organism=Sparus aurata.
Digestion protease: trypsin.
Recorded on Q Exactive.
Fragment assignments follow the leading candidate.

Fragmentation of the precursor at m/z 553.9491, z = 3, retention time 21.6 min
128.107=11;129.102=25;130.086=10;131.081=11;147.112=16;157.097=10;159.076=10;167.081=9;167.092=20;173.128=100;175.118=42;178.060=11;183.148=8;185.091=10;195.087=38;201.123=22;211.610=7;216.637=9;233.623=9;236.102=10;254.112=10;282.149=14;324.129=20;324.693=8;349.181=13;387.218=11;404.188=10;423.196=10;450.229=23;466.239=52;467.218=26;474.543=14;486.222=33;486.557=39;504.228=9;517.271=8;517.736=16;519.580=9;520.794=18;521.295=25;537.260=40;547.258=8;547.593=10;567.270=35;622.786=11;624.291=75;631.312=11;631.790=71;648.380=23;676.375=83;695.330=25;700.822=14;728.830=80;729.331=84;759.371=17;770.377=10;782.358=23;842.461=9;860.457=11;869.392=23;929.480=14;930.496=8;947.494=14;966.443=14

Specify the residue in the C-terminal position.
The residue is arginine (R).

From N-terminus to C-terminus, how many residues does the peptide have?
Residues: 16.

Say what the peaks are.
175.12 is y1 +R | 349.18 is y3 +SS | 450.23 is y4 +T | 537.26 is y5 +S | 624.29 is y6 +S | 695.33 is y7 +A | 782.36 is y8 +S | 869.39 is y9 +S | 966.44 is y10 +P | 466.24 is b4-18 | 467.22 is b4-17 | 233.62 is b4-18^2+ | 282.15 is b5-18^2+ | 676.38 is b6-18 | 387.22 is b7-18^2+ | 860.46 is b8-18 | 947.49 is b9-18

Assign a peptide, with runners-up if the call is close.
EPTRPLPSSASSTSSR [99%]
Probably mixed in: VTM[+15.9949]QNLNDR, charge 2, m/z 553.77; its peaks: 201.12 is b2 | 404.19 is y3 | 517.27 is y4 | 631.31 is y5 | 759.37 is y6